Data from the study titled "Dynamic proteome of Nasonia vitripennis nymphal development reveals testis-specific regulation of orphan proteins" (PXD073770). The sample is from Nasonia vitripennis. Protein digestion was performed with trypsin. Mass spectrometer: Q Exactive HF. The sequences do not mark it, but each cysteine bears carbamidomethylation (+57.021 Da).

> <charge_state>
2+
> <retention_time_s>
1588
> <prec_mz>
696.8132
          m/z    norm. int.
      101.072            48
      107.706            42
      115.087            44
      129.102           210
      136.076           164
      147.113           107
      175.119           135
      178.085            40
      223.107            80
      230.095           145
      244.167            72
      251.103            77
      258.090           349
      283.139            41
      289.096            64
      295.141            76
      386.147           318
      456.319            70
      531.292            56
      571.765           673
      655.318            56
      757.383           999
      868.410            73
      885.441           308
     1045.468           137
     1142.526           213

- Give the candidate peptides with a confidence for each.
  YSPCQPEVQER
Confidence in the match: very strong

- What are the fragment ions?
  175.119 -> y1, 531.292 -> y4, 757.383 -> y6, 885.441 -> y7, 1045.468 -> y8, 1142.526 -> y9, 571.765 -> y9++, 251.103 -> b2, 868.410 -> y7-NH3, 223.107 -> a2, 230.095 -> internal-PC-CO, 258.090 -> internal-PC, 289.096 -> internal-CQ, 386.147 -> internal-PCQ, 101.072 -> imm. Q, 136.076 -> imm. Y

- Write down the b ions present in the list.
  b2.

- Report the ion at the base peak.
  It is y6 at m/z 757.383: the last 6 residues (PEVQER), charge 1+.

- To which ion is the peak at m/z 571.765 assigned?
  What appears at m/z 571.765 is y9++, namely the last 9 residues (PCQPEVQER), charge 2+.

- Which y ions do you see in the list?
  y1, y4, y6, y7, y8 and y9.